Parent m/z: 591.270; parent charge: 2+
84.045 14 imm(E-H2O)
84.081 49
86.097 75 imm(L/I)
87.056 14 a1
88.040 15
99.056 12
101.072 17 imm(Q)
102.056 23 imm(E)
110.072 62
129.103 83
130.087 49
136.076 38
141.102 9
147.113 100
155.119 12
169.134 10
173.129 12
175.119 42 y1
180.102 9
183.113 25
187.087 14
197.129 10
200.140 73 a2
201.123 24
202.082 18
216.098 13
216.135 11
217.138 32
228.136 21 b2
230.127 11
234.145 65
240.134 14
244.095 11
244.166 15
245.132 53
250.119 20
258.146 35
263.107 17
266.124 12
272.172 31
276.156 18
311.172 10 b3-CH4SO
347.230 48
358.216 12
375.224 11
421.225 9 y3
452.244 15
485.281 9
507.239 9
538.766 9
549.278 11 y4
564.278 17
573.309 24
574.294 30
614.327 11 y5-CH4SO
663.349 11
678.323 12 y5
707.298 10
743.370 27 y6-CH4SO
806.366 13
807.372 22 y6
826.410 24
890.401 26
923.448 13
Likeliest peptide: NLM[Oxidation]EEQVM[Oxidation]R, firm, 99%
PTMs: oxidation on M3 and oxidation on M8; Formula: C46H80N14O18S2; Cleavages seen: 6 of 8; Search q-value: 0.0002; Observed mass: 1180.525 Da; Residues whose order the peaks leave open: N1-L2, V7-M8

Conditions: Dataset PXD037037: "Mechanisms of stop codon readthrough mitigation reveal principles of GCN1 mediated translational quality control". Species in the dataset: Caenorhabditis elegans and Homo sapiens. The protease used was trypsin. Which instrument and fragmentation? Q Exactive HF and HCD.